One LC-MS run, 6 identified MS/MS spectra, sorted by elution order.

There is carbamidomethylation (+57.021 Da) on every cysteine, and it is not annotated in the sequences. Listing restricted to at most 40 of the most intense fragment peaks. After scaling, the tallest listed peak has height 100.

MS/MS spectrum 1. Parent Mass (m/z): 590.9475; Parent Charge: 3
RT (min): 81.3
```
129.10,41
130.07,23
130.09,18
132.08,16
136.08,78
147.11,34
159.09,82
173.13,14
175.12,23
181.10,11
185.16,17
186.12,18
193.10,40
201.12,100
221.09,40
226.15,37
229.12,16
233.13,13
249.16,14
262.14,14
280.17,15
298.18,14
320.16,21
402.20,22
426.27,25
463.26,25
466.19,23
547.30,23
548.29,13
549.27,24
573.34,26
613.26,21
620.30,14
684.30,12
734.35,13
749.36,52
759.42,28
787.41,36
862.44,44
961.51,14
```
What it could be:
1. DIYRPAAWNAFGM[Oxidation]DK [almost certain, 99%]
Explained peaks:
* 129.10 = y1-H2O
* 130.09 = y1-NH3
* 136.08 = immonium Y
* 147.11 = y1
* 159.09 = immonium W
* 201.12 = a2
* 229.12 = b2
* 262.14 = y2
* 402.20 = y4-CH4SO
* 466.19 = y4
* 548.29 = b4
* 549.27 = y5-CH4SO
* 613.26 = y5
* 620.30 = y6-CH4SO
* 684.30 = y6
* 734.35 = y7-CH4SO
* 759.42 = a7
* 787.41 = b7

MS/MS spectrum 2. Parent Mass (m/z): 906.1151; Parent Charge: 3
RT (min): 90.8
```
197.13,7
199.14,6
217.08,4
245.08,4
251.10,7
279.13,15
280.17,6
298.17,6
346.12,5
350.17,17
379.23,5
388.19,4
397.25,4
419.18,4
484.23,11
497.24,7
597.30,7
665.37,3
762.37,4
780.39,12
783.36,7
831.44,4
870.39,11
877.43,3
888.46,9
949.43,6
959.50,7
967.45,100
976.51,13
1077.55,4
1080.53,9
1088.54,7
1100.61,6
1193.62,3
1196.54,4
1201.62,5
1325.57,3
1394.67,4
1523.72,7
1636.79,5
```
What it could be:
1. VVSEIHDPVTTTDELIPSGETSSFR [almost certain, 99%]
Explained peaks:
* 197.13 = internal PV
* 199.14 = b2
* 217.08 = internal SE
* 245.08 = internal DE
* 280.17 = internal PVT-H2O
* 298.17 = internal PVT
* 346.12 = internal TDE
* 419.18 = internal TTTD
* 484.23 = y9++
* 597.30 = y5
* 665.37 = b6
* 762.37 = b14++
* 780.39 = b7
* 783.36 = y7
* 870.39 = y8
* 877.43 = b8
* 949.43 = y9-H2O
* 967.45 = y9
* 976.51 = b9
* 1077.55 = b10
* 1080.53 = y10
* 1193.62 = y11
* 1394.67 = b13
* 1523.72 = b14
* 1636.79 = b15

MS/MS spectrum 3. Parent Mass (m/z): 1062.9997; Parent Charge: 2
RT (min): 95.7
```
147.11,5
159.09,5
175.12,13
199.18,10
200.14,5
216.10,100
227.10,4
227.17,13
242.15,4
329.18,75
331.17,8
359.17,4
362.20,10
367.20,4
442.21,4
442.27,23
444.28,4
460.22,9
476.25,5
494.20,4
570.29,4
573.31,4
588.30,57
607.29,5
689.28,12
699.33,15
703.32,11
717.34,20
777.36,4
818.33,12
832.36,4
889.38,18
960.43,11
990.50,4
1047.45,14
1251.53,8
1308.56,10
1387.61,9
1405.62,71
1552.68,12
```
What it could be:
1. SQIIMFPGGFSAGDEPEGSAK [almost certain, 99%]
Explained peaks:
* 147.11 = y1
* 199.18 = internal II-CO
* 200.14 = y2-H2O
* 216.10 = b2
* 227.10 = internal EP
* 227.17 = internal II
* 242.15 = internal QI
* 329.18 = b3
* 359.17 = internal FPGG
* 362.20 = y4
* 442.27 = b4
* 570.29 = y6-H2O
* 573.31 = b5
* 588.30 = y6
* 699.33 = y7-H2O
* 703.32 = y15++
* 717.34 = y7
* 832.36 = y8
* 889.38 = y9
* 960.43 = y10
* 1047.45 = y11
* 1251.53 = y13
* 1308.56 = y14
* 1387.61 = y15-H2O
* 1405.62 = y15
* 1552.68 = y16

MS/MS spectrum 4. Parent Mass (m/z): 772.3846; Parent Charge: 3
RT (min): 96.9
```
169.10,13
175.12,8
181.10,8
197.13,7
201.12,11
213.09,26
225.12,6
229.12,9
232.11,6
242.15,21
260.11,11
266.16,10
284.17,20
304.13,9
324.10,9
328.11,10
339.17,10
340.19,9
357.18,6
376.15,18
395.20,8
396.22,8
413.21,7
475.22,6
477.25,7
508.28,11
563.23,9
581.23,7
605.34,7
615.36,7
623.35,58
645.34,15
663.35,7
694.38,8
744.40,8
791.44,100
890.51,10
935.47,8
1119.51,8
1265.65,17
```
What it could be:
1. GTYCVIQIDPDYVPAPIEHK [highly likely, 90%]
Explained peaks:
* 169.10 = internal PA
* 197.13 = internal VP
* 201.12 = internal ID-CO
* 213.09 = internal DP
* 229.12 = internal ID
* 232.11 = internal CV-CO
* 242.15 = internal IQ
* 260.11 = internal CV
* 266.16 = y2-H2O
* 284.17 = y2
* 304.13 = b3-H2O
* 324.10 = internal YC
* 328.11 = internal DPD
* 357.18 = internal QID
* 376.15 = internal PDY
* 395.20 = y3-H2O
* 396.22 = y7++
* 413.21 = y3
* 475.22 = internal PDYV
* 477.25 = internal PIEH
* 508.28 = internal PAPIE
* 563.23 = b5-H2O
* 581.23 = b5
* 605.34 = y5-H2O
* 623.35 = y5
* 645.34 = internal PAPIEH
* 694.38 = y6
* 791.44 = y7
* 890.51 = y8
* 935.47 = b8
* 1265.65 = y11

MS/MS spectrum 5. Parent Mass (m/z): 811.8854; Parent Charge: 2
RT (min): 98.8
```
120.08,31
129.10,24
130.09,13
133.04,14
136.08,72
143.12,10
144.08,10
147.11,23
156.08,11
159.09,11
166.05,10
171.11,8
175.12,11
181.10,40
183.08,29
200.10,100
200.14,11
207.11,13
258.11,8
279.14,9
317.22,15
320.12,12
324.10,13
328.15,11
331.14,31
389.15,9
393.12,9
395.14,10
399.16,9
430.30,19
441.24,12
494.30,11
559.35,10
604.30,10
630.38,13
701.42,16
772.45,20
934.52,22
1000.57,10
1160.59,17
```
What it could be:
1. YCSFMPTEIYLAK [highly likely, 90%]
Explained peaks:
* 120.08 = immonium F
* 129.10 = y1-H2O
* 130.09 = y1-NH3
* 133.04 = immonium C(cam)
* 136.08 = immonium Y
* 147.11 = y1
* 200.14 = y2-H2O
* 324.10 = b2
* 328.15 = internal PTE
* 393.12 = b3-H2O
* 395.14 = internal CSF
* 441.24 = internal PTEI
* 494.30 = y4
* 604.30 = internal PTEIY
* 934.52 = y8

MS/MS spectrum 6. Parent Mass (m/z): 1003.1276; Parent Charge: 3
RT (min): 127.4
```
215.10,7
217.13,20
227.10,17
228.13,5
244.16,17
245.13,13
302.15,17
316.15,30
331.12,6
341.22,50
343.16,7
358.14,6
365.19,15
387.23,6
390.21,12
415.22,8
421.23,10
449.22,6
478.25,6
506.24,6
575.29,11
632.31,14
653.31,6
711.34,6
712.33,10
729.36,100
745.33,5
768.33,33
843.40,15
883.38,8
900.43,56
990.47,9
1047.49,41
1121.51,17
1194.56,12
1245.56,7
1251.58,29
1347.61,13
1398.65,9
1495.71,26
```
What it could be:
1. TVDVQSDPFGGFFDPFGFFGNPGGQGGTR [almost certain, 99%]
Explained peaks:
* 215.10 = internal VD
* 217.13 = internal PF-CO
* 228.13 = internal VQ
* 245.13 = internal PF
* 302.15 = internal PFG
* 316.15 = b3
* 331.12 = internal QSD
* 343.16 = internal DVQ
* 365.19 = y8++
* 387.23 = a4
* 390.21 = y4
* 415.22 = b4
* 449.22 = internal PFGF
* 506.24 = internal PFGGF
* 575.29 = y6
* 632.31 = y7
* 653.31 = internal PFGGFF
* 712.33 = y8-NH3
* 729.36 = y8
* 745.33 = b7
* 843.40 = y9
* 900.43 = y10
* 1047.49 = y11
* 1194.56 = y12
* 1251.58 = y13
* 1398.65 = y14
* 1495.71 = y15

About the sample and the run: Multi-omics study (metagenomics, metatranscriptomics, metabolomics and metaproteomics) of fecal microbiomes from people with Parkinson's disease, people with idiopathic REM sleep behaviour disorder (a prodrome of Parkinson's disease) and healthy controls. These runs are label-free metaproteomics of stool samples, aimed at functional differences of the gut microbiome between the groups. Experimental condition: organism: human gut metagenome; material: feces. The protease used was trypsin. These spectra were measured on Q Exactive HF.